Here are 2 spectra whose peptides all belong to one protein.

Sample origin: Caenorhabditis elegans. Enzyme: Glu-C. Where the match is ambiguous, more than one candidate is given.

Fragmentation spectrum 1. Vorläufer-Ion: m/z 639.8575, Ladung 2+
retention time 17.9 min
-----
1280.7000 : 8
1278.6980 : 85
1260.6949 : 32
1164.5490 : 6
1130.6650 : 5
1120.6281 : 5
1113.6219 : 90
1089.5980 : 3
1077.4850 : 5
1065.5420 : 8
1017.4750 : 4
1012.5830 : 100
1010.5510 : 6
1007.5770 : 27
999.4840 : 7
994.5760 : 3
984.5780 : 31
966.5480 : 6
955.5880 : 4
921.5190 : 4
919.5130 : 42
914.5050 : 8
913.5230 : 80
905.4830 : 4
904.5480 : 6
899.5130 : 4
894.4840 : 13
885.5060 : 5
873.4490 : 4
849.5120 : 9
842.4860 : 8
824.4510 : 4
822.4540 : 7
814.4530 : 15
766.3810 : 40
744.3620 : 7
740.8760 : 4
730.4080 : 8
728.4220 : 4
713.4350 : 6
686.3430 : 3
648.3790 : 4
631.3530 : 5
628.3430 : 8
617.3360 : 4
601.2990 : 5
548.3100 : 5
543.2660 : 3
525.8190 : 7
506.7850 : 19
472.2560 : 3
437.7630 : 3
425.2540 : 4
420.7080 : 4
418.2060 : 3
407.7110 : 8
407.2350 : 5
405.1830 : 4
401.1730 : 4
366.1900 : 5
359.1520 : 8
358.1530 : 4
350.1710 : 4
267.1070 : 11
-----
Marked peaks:
766.38	y7
894.48	y8 +K
1007.58	y9 +I
1120.63	y10 +I
814.45	b8
913.52	b9 +V
1012.58	b10 +V
1113.62	b11 +T
994.58	b10-H2O
548.31	b11-H2O^2
631.35	p-NH3^2
601.30	int. PGM(+15.99)VVT
Top hit: TGIIKPGM(+15.99)VVTF - 95%

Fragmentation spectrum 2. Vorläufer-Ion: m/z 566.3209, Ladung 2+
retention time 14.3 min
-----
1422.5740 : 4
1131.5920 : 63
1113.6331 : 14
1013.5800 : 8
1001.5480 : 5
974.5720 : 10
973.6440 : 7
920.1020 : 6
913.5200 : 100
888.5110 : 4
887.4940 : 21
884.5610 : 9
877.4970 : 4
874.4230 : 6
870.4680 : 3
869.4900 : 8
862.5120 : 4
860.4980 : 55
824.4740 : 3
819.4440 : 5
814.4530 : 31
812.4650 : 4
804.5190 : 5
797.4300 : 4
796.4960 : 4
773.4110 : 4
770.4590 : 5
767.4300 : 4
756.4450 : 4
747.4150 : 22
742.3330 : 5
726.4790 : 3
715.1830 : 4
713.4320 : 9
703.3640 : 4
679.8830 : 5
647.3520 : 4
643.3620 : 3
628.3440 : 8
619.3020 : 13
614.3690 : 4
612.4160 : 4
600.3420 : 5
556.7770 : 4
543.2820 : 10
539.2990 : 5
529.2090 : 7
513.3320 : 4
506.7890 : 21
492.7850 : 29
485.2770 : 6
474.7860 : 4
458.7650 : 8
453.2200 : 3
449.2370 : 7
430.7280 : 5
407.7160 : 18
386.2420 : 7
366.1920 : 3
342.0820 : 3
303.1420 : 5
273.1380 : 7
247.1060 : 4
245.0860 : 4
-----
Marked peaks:
619.30	y6
747.42	y7 +K
860.50	y8 +I
513.33	b5
814.45	b8 +PGM(+15.99)
913.52	b9 +V
506.79	b10^2 +V
796.50	y8-CH4SO
1013.58	y10-NH3
797.43	b8-NH3
Top hit: TGIIKPGM(+15.99)VVT - 95%; or TGIIKP(+15.99)GMVVT - 5%

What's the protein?
Elongation factor 1-alpha (eef-1A.1, P53013).

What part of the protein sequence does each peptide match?
TGIIKPGMVVT (269-279), TGIIKPGMVVTF (269-280).

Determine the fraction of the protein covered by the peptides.
Coverage: 12 of 463 residues, 3%.